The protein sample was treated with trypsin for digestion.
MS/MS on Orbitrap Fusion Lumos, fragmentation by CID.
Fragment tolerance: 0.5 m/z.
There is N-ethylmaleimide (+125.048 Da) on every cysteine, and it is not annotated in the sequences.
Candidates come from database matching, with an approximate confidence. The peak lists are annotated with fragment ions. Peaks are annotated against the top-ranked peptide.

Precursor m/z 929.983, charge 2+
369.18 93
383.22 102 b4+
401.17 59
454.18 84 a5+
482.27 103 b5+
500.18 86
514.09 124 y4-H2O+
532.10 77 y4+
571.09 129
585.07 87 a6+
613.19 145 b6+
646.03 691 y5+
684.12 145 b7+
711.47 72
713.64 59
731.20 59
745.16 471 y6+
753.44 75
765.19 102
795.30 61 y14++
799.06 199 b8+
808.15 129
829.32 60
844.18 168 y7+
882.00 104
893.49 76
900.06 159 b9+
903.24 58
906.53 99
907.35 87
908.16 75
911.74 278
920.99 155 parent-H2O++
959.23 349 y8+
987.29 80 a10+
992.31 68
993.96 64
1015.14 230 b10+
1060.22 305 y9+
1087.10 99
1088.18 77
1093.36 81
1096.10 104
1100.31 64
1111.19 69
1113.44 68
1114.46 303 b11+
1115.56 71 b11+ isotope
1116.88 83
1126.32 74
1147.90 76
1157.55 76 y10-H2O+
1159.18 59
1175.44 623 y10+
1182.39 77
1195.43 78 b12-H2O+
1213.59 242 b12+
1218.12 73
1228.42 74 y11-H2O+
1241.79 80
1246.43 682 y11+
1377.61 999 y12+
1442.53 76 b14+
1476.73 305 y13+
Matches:
1. IGVLVMADTDVVNDEIR, probability 99%
PTMs: none; Chemical formula: C79H135N21O28S; Monoisotopic mass: 1857.9506 Da; Bond coverage: 12 of 16; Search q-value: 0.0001; Precursor neutral mass: 1857.951 Da